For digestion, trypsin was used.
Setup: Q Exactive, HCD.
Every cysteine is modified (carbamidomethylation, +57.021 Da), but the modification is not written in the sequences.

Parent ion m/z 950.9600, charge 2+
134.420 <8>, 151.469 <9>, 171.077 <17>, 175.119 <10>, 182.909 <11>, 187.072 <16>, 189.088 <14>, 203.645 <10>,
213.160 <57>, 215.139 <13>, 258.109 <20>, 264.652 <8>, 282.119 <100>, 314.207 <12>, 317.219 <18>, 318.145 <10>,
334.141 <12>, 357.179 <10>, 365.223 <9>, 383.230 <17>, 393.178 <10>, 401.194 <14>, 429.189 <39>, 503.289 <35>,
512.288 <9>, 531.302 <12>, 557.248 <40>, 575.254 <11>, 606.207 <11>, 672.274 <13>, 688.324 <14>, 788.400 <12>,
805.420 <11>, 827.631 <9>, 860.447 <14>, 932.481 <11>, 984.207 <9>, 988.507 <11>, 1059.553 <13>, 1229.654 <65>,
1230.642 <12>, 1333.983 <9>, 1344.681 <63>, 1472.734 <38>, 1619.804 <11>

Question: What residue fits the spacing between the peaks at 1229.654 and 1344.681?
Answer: The peaks are 115.027 apart, matching asparagine (N) with deamidation with residue mass 115.027.

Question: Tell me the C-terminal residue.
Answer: R, arginine.

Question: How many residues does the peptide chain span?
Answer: 17 residues.

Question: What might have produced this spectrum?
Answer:
1. SGHFQN[+0.9840]GLAQTNEEVIR [confident]

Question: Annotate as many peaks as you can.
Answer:
| m/z | ion |
|---|---|
| 175.12 | y1 |
| 213.16 | int. VI |
| 282.12 | b3 |
| 357.18 | int. N[+0.9840]GLA |
| 401.19 | a4 |
| 429.19 | b4 |
| 557.25 | b5 |
| 672.27 | b6 |
| 860.45 | y7 |
| 988.51 | y8 |
| 1059.55 | y9 |
| 1229.65 | y11 |
| 1344.68 | y12 |
| 1472.73 | y13 |
| 1619.80 | y14 |

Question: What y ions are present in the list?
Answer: y1, y7, y8, y9, y11, y12, y13 and y14.

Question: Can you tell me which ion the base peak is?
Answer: Identity of m/z 282.119: b3 - the first 3 residues (SGH), charge 1+.